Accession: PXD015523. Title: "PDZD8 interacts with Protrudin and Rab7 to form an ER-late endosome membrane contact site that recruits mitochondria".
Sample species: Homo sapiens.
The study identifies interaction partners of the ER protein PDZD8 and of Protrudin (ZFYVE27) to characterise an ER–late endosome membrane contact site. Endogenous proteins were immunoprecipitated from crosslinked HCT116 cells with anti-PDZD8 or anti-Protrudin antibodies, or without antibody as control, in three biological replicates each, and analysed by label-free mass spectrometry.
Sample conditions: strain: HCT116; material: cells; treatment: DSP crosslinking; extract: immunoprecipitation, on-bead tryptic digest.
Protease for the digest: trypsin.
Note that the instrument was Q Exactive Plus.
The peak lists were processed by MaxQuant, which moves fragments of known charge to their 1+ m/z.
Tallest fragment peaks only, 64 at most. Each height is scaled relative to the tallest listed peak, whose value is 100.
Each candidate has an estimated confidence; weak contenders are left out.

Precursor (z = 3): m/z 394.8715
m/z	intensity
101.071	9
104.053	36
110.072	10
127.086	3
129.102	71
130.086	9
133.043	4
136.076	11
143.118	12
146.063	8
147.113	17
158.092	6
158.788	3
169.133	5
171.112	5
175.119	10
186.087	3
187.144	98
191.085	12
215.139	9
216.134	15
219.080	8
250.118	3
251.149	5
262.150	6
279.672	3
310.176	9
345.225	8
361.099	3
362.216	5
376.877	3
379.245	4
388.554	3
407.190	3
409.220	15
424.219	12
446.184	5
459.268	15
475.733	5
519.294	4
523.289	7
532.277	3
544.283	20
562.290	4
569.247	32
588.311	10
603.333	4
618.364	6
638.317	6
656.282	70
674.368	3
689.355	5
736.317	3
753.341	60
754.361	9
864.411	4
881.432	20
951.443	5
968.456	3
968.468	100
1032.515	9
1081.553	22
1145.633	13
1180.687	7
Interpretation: TLSKDDVNYK - 99%
Formula: C51H83N13O19
Calculated monoisotopic mass: 1181.5928 Da
Precursor error: -0.1 ppm
Cleavages seen: 9 of 9
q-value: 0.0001
From protein: Phosphatidylserine synthase 1 (PTDSS1, P48651)
Position in protein: 9-18
Species: Homo sapiens
Order not fixed by the main ion series: none
Annotation: {"129.102": "y1-18", "130.086": "y1-17", "136.076": "imm(Y)", "147.113": "y1", "187.144": "a2", "215.139": "b2", "216.134": "internal-SK", "262.150": "y4^2", "310.176": "y2", "407.190": "y3-17", "424.219": "y3", "475.733": "y8-18^2", "523.289": "y4", "532.277": "y9-18^2", "638.317": "y5", "736.317": "y6-17", "753.341": "y6", "864.411": "y7-17", "881.432": "y7", "951.443": "y8-17", "968.468": "y8", "1081.553": "y9"}